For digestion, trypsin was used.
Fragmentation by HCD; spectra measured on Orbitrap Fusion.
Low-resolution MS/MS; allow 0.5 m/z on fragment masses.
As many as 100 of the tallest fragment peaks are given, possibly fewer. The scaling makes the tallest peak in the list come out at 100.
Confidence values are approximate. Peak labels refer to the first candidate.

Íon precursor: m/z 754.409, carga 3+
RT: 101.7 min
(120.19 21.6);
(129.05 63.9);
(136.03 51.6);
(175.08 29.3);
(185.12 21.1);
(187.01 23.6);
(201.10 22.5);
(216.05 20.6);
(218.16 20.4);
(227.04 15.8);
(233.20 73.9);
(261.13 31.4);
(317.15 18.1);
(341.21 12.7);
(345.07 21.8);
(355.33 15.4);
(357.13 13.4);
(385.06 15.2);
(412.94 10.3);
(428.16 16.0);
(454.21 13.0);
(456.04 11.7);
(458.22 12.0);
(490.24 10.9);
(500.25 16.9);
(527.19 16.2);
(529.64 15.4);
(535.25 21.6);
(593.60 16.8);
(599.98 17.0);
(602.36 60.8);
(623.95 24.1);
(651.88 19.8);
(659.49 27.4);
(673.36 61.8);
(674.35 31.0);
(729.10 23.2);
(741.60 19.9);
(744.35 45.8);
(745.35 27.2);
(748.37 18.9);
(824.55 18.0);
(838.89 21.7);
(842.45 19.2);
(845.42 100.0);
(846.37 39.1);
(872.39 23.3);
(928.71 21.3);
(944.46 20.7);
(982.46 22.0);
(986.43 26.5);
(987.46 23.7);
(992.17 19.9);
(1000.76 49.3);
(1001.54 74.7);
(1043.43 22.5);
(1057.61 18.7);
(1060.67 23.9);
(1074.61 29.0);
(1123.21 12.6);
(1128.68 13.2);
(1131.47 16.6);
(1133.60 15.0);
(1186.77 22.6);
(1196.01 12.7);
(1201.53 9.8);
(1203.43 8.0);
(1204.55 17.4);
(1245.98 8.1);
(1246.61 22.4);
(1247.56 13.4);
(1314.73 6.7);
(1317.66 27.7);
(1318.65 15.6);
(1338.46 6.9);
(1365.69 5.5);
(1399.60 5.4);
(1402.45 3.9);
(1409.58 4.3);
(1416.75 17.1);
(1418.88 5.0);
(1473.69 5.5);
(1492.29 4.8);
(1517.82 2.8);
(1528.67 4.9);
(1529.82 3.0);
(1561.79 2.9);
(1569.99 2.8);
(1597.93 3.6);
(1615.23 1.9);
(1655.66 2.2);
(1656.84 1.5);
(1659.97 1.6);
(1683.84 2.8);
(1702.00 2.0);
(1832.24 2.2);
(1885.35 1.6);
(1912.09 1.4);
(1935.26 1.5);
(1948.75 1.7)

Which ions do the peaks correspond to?
120.19: immonium F | 129.05: y1-H2O | 201.10: y2-NH3 | 218.16: y2 | 233.20: a2 | 261.13: b2 | 317.15: y3 | 428.16: y4-H2O | 490.24: a5 | 500.25: b5-H2O | 529.64: y16^3 | 602.36: y6 | 623.95: b12^2 | 659.49: b13^2 | 673.36: y7 | 674.35: y7 13C | 744.35: y8 | 745.35: y8 13C | 748.37: precursor-H2O^3 | 845.42: y9 | 846.37: y9 13C | 872.39: y18^2 | 944.46: y10 | 992.17: y21-H2O^2 | 1000.76: y21^2 | 1043.43: b10-NH3 | 1060.67: b10 | 1074.61: y22^2 | 1131.47: b11 | 1201.53: y13 | 1246.61: b12 | 1247.56: b12 13C | 1314.73: y14 | 1317.66: b13 | 1318.65: b13 13C | 1399.60: b14-NH3 | 1416.75: b14 | 1517.82: b15 | 1659.97: b17

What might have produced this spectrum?
LFGSIGTRDIADAVTAAGVEVAK
Certainty: confident
Competing matches: none

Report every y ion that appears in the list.
y2, y3, y6, y7, y8, y9, y10, y13, y14, y16, y18, y21 and y22.

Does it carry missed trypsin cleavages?
Total missed: 1 (after R8).